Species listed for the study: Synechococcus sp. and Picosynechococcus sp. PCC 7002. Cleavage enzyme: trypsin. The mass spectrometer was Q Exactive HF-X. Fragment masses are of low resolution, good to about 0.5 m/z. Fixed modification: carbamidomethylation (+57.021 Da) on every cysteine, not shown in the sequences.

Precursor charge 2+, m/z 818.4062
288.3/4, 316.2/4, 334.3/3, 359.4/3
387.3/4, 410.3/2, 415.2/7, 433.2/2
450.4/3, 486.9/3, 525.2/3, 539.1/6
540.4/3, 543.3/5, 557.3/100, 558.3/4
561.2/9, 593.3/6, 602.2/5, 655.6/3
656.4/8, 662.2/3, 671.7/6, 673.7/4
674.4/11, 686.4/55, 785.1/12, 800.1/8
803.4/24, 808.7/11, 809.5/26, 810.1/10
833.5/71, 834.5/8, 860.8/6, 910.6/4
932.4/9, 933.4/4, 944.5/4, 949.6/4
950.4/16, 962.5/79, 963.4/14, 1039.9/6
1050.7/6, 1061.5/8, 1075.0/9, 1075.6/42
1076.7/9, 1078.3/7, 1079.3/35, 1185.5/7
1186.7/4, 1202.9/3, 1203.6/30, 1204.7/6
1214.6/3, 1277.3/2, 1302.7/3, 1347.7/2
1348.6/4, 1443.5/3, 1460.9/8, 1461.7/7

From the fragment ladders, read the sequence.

The precursor has m/z 818.4062 and charge 2+, which gives a neutral mass of 1634.798 Da.

From the C-terminus, the y series, with water plus one proton (19.018) as its origin:
y2 288.3: +269.3 = a mass that would fit L/I + R
y3 359.4: +71.1 = A
y5 557.3: +197.9 = a mass that would fit P + T, or V + V
y6 686.4: +129.1 = E
y7 833.5: +147.1 = F
y8 962.5: +129.0 = E
y9 1075.6: +113.1 = L/I
y10 1203.6: +128.0 = K/Q
y11 1302.7: +99.1 = V
Taking the last y ion from MH+ leaves 333.1 = a mass that would fit F + W, or M(+15.99) + W

b ladder from the N-terminus, baseline proton = 1.007:
b(n) 433.2: +432.2 = an unresolved gap
b(n) 561.2: +128.0 = K/Q
b(n) 674.4: +113.2 = L/I
b(n) 803.4: +129.0 = E
b(n) 950.4: +147.0 = F
b(n) 1079.3: +128.9 = E
b(n) 1348.6: +269.3 = a mass that would fit L/I + R
b(n) 1461.7: +113.1 = L/I
Delta mass, final b ion to full peptide (MH+ minus water): 156.1 = R

Combined: {333.1}V(K/Q)LEFE{197.9}ALR. These steps give only the mass of each gap. L = Leu or Ile.

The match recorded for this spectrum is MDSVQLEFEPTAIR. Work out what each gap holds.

333.1 Da is MDS, whose residues add up to 333.099.
197.9 Da is PT, whose residues add up to 198.100.
Calculated mass 1634.797 Da; observed 1634.798 Da.

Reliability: high, 99%
Fragment matches: y2 = 288.3, b3-H2O = 316.2, y3 = 359.4, b4-H2O = 415.2, b4 = 433.2, y5-NH3 = 540.4, b5-H2O = 543.3, y5 = 557.3, y5 iso1 = 558.3, b5 = 561.2, b6-H2O = 656.4, b6 = 674.4, y6 = 686.4, b7 = 803.4, parent-H2O^2+ = 809.5, y7 = 833.5, y7 iso1 = 834.5, b8-H2O = 932.4, y8-H2O = 944.5, b8 = 950.4, y8 = 962.5, y8 iso1 = 963.4, b9-H2O = 1061.5, y9 = 1075.6, y9 iso1 = 1076.7, b9 = 1079.3, y10 = 1203.6, y10 iso1 = 1204.7, y11 = 1302.7, b12 = 1348.6, b13 = 1461.7